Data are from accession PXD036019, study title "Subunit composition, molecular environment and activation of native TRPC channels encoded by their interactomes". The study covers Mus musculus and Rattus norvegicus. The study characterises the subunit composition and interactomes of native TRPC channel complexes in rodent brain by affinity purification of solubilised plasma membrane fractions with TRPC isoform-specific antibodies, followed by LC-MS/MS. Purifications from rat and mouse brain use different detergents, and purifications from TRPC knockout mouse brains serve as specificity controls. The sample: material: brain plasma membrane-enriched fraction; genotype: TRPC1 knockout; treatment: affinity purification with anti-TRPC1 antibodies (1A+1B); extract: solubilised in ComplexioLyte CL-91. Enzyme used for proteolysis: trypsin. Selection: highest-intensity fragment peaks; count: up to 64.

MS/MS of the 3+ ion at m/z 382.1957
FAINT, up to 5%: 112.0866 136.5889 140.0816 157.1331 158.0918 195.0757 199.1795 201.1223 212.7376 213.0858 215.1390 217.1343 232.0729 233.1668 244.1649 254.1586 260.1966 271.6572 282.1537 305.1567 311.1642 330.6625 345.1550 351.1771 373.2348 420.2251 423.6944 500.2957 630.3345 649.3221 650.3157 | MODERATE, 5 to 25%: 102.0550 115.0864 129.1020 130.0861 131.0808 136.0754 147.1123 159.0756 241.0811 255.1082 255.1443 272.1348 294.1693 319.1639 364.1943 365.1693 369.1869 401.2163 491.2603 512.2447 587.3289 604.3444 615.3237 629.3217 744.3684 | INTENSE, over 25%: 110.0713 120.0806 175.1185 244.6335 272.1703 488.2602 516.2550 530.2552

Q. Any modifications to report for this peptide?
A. Modifications to report: none.

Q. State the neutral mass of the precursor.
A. 1143.565 Da = 3 × (m/z − 1.00728).

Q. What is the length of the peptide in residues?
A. A total of 9 residues.

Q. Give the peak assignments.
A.
mz,ion
102.0550,E immonium
112.0866,R-17 immonium
120.0806,F immonium
136.5889,y2^2
158.0918,y1-17
175.1185,y1
254.1586,y2-18
255.1082,b2-17
255.1443,y2-17
272.1348,b2
272.1703,y2
351.1771,b3-18
369.1869,b3
401.2163,y3
488.2602,a4
500.2957,int(RPFV)
512.2447,y4-18
516.2550,b4
530.2552,y4
587.3289,a5
615.3237,b5
629.3217,y5
630.3345,y5 M+1
744.3684,b6

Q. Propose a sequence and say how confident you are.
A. {"DRPFVEEPR": "99%"}

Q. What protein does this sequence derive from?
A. Disks large homolog 5 (Dlg5, E9Q9R9, Mus musculus), residues 1341 to 1349 (not unique: other genes encoding it, 1).